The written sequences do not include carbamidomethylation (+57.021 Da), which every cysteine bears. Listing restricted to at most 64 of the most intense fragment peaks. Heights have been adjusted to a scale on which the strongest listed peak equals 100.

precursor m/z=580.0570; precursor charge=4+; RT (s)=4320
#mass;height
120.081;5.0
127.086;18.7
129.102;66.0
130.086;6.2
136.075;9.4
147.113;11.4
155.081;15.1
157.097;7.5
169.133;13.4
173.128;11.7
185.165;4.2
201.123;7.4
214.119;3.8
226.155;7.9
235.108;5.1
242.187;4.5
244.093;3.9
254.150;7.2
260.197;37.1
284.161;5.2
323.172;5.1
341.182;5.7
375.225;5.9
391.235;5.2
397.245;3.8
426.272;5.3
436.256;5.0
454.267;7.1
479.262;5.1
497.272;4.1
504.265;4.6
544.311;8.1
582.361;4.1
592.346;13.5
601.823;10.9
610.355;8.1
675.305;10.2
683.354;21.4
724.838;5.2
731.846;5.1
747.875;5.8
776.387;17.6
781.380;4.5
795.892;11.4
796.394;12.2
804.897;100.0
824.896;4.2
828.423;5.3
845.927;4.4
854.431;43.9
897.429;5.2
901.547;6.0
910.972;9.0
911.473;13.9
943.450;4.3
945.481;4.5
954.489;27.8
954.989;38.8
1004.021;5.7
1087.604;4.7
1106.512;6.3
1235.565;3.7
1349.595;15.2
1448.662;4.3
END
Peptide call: GVGPVSLVGGEYDADRKIEDLK
Posterior probability: 99%
Molecular formula: C101H165N27O35; Calculated mass: 2316.1961 Da; Error: +1.2 ppm; Measured neutral mass: 2316.199 Da; Order not shown by the fragments: G1-V2, A14-D15, R16-I18
Explained peaks:
127.086 int(GP-CO)
129.102 a2
130.086 y1-NH3
136.075 immonium Y
147.113 y1
155.081 int(GP)
157.097 b2
173.128 int(SL-CO)
201.123 int(SL)
214.119 b3
242.187 y2-H2O
244.093 int(GGE)
254.150 int(VGP)
260.197 y2
284.161 int(PVS)
341.182 int(GPVS)
375.225 y3
397.245 int(PVSL)
479.262 b6-H2O
497.272 b6
504.265 y4
544.311 y9^2
582.361 a7
592.346 b7-H2O
601.823 y10^2
610.355 b7
683.354 y11^2
747.875 y12^2
776.387 y13^2
795.892 y14-H2O^2
796.394 y14-H2O^2 M+1
804.897 y14^2
854.431 y15^2
901.547 y7
910.972 y16^2
911.473 y16^2 M+1
945.481 y17-H2O^2
954.489 y17^2
954.989 y17^2 M+1
1004.021 y18^2
1087.604 y9

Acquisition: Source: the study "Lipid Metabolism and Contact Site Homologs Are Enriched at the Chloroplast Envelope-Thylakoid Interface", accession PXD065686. Sample species: Lathyrus oleraceus. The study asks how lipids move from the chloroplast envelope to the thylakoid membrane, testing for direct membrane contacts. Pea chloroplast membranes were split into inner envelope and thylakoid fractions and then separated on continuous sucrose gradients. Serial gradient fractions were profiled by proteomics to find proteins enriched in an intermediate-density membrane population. Sample conditions: material: chloroplast membrane fraction; extract: sucrose gradient membrane fraction, in-gel tryptic digest. Proteolytic enzyme: trypsin. These spectra were measured on Orbitrap Eclipse.